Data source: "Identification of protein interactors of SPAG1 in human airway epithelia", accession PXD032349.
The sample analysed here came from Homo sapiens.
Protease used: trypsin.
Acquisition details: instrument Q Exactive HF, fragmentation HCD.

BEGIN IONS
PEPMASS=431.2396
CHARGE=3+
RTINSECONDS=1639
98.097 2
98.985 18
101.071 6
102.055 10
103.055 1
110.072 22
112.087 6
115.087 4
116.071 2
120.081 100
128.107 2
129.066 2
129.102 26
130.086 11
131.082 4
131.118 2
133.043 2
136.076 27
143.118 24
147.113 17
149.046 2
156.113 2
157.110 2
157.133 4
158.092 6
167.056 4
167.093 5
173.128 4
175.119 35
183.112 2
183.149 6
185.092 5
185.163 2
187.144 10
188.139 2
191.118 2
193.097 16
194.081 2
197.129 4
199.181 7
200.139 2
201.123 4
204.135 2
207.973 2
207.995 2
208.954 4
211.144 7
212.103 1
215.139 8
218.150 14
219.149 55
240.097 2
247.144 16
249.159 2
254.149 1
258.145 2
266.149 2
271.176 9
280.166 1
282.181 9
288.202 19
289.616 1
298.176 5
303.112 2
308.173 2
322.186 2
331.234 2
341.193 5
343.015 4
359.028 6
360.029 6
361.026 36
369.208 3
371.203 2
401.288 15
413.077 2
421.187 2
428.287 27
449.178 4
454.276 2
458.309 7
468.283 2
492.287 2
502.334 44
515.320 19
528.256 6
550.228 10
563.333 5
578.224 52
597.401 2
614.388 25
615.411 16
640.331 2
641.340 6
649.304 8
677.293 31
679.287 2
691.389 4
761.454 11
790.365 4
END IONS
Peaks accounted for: 175.119 = y1 +R; 288.202 = y2 +I; 401.288 = y3 +L; 502.334 = y4 +T; 615.411 = y5 +I; 449.178 = b3 +M[+31.9898]RE; 578.224 = b4 +E; 289.616 = b4++; 677.293 = b5 +V; 157.110 = y1-H2O; 158.092 = y1-NH3; 271.176 = y2-NH3; 597.401 = y5-H2O; 303.112 = b2-NH3; 421.187 = a3; 550.228 = a4; 102.055 = immonium E; 112.087 = immonium R-NH3
Peptide candidates:
1) M[+31.9898]REEVITLIR | fairly high
Modifications: dioxidation on M1
Formula: C54H98N16O18S
Calculated monoisotopic mass: 1290.6966 Da
Precursor error: +0.3 ppm
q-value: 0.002
Protein: Ras GTPase-activating-like protein IQGAP1 (IQGAP1, P46940)
Position in protein: 892-901
Organism: Homo sapiens
Observed mass: 1290.697 Da
Residues the ladder does not order: M1-E3